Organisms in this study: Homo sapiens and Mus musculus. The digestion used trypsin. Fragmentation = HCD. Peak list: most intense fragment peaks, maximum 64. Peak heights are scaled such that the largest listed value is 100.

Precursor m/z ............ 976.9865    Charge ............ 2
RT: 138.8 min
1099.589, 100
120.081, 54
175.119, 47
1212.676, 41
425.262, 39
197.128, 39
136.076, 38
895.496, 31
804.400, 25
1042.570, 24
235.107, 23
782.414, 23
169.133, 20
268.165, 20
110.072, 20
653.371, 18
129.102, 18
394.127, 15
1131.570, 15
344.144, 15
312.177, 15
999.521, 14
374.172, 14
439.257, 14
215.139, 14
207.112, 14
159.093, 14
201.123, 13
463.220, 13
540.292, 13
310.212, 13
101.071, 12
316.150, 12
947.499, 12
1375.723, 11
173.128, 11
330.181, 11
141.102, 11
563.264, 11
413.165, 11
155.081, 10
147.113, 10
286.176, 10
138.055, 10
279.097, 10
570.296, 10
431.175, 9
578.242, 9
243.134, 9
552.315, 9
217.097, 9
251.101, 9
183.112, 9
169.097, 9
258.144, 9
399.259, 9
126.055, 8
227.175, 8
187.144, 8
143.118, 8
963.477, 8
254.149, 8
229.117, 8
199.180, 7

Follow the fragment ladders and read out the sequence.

The precursor sits at m/z 976.9865 with charge 2+, so the neutral mass is 1951.958 Da.

y ladder, read from the C-terminal end, beginning with water plus a proton (19.018):
y1 175.119: +156.101 = R
y2 312.177: +137.058 = H
y3 425.262: +113.085 = L/I
y4 540.292: +115.030 = D
y5 653.371: +113.079 = L/I
y6 782.414: +129.043 = E
y7 895.496: +113.082 = L/I
y8 1042.570: +147.074 = F
y9 1099.589: +57.019 = G
y10 1212.676: +113.087 = L/I
y11 1375.723: +163.047 = Y
Delta (MH+ - last y): 577.24 = a stretch of undetermined residues

b series from the N-terminal end, starting value H+ (1.007):
b2 235.107: +234.100 = a gap (could be A + Y, or F + S, or H + P, in either order)
b4 463.220: +228.113 = a gap (could be D + L/I, or E + V, or M + P, in either order)
b5 578.242: +115.022 = D

These singly charged ions give only part of the sequence: <gap 234.100><gap 228.113>DYLGFLELDLHR. L = Leu or Ile.

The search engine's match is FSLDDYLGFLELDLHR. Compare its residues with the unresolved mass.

FS accounts for the 234.100 gap (calc. 234.100).
LD accounts for the 228.113 gap (calc. 228.111).
Calculated mass 1951.968 Da; observed 1951.958 Da.

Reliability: confident
Fragment annotation: 175.119 y1, 312.177 y2, 425.262 y3, 540.292 y4, 653.371 y5, 782.414 y6, 895.496 y7, 1042.570 y8, 1099.589 y9, 1212.676 y10, 1375.723 y11, 235.107 b2, 463.220 b4, 578.242 b5, 217.097 b2-H2O, 330.181 b3-H2O, 207.112 a2, 173.128 internal SL-CO, 183.112 internal SL-H2O, 201.123 internal SL, 215.139 internal LE-CO, 229.117 internal LD, 243.134 internal LE, 251.101 internal DY-CO, 279.097 internal DY, 316.150 internal SLD, 344.144 internal LDD, 394.127 internal DDY, 431.175 internal SLDD, 110.072 imm H, 120.081 imm F, 136.076 imm Y